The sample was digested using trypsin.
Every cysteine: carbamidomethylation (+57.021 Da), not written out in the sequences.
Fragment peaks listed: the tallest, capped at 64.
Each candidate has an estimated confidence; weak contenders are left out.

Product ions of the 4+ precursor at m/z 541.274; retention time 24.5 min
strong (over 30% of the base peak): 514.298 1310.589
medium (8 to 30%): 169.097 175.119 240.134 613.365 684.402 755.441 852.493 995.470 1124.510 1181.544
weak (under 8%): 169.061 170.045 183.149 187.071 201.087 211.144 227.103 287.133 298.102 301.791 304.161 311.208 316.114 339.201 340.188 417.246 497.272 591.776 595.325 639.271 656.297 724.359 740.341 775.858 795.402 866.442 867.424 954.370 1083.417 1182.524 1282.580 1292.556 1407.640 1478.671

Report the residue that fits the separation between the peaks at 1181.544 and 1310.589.
Spacing 129.045 -> glutamate (E), residue mass 129.043.

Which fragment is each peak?
m/z 175.119: y1 +R
m/z 304.161: y2 +E
m/z 417.246: y3 +L
m/z 514.298: y4 +P
m/z 613.365: y5 +V
m/z 684.402: y6 +A
m/z 755.441: y7 +A
m/z 852.493: y8 +P
m/z 595.325: b5
m/z 724.359: b6 +E
m/z 795.402: b7 +A
m/z 866.442: b8 +A
m/z 995.470: b9 +E
m/z 1124.510: b10 +E
m/z 1181.544: b11 +G
m/z 1310.589: b12 +E
m/z 1407.640: b13 +P
m/z 1478.671: b14 +A
m/z 287.133: y2-NH3
m/z 497.272: y4-NH3
m/z 211.144: b2-NH3
m/z 339.201: b3-H2O
m/z 340.188: b3-NH3
m/z 169.061: int(EG-H2O)
m/z 169.097: int(PA)
m/z 187.071: int(EG)
m/z 201.087: int(EA)
m/z 227.103: int(EP)
m/z 240.134: int(PAA)
m/z 298.102: int(EEG-H2O)
m/z 316.114: int(EEG)

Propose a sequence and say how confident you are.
{"KVETHEAAEEGEPAAVPLER": "very high, 99%"}

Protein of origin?
SH3 domain-containing protein (SMACR_07376, A0A8S8ZRZ9), residues 324 to 343.